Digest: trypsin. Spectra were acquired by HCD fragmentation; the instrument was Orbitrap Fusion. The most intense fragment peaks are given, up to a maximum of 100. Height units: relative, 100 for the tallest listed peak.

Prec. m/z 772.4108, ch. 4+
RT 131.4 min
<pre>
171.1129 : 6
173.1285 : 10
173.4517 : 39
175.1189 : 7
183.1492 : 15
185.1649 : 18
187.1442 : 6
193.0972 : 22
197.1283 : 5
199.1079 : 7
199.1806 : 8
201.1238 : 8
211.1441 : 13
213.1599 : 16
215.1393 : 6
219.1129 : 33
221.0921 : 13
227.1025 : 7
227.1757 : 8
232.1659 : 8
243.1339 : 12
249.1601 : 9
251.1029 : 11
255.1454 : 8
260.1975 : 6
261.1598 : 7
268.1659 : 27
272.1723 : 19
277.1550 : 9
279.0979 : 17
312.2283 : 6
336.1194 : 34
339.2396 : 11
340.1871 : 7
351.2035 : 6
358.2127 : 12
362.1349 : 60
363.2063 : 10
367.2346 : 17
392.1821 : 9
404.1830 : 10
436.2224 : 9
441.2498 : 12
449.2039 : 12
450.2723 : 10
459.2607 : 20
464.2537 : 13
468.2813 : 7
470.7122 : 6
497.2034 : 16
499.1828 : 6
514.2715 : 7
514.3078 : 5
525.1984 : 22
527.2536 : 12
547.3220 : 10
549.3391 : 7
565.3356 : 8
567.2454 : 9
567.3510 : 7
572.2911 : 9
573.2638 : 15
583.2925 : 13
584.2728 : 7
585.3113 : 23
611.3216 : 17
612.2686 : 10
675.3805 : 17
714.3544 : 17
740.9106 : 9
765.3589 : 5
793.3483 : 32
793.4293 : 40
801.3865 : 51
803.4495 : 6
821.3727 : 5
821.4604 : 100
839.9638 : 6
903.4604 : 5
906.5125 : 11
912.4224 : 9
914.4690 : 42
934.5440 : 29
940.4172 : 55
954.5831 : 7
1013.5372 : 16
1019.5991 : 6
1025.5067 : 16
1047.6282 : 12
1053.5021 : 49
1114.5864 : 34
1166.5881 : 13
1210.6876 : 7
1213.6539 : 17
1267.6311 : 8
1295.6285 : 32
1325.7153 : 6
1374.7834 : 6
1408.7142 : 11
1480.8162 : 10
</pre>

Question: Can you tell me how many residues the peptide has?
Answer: Number of residues: 28.

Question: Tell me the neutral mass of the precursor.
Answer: In daltons, 3085.614, from (m/z − 1.00728) × 4.

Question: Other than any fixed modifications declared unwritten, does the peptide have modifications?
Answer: Modifications to report: none.

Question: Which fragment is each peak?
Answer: 175.1189 [y(1) +R]; 272.1723 [y(2) +P]; 514.2715 [y(4) +NQ]; 585.3113 [y(5) +A]; 714.3544 [y(6) +E]; 801.3865 [y(7) +S]; 914.4690 [y(8) +L]; 1013.5372 [y(9) +V]; 1114.5864 [y(10) +T]; 1213.6539 [y(11) +V]; 1480.8162 [y(14) +PGL]; 740.9106 [y(14)++]; 839.9638 [y(16)++ +PT]; 573.2638 [b(5)]; 793.3483 [b(7) +GY]; 940.4172 [b(8) +F]; 470.7122 [b(8)++]; 1053.5021 [b(9) +L]; 527.2536 [b(9)++]; 1166.5881 [b(10) +L]; 1295.6285 [b(11) +E]; 1408.7142 [b(12) +L]; 255.1454 [y(2)-NH3]; 612.2686 [b(6)-H2O]; 765.3589 [a(7)]; 912.4224 [a(8)]; 1025.5067 [a(9)]; 1267.6311 [a(11)]; 268.1659 [internal-PGL]; 336.1194 [internal-DGY]; 340.1871 [internal-ELP]; 367.2346 [internal-PGLV]; 468.2813 [internal-PGLVT]; 565.3356 [internal-PTPGLV]; 567.3510 [internal-PGLVTV]

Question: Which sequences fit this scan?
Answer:
1. RATEDGYFLLELPTPGLVTVLSEANQPR (99%)

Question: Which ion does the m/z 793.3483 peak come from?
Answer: m/z 793.3483 = b(7); the first 7 residues (RATEDGY), charge 1+.

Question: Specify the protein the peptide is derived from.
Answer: Electron transfer flavoprotein domain protein (etfB, D5RDU8), residues 160 to 187.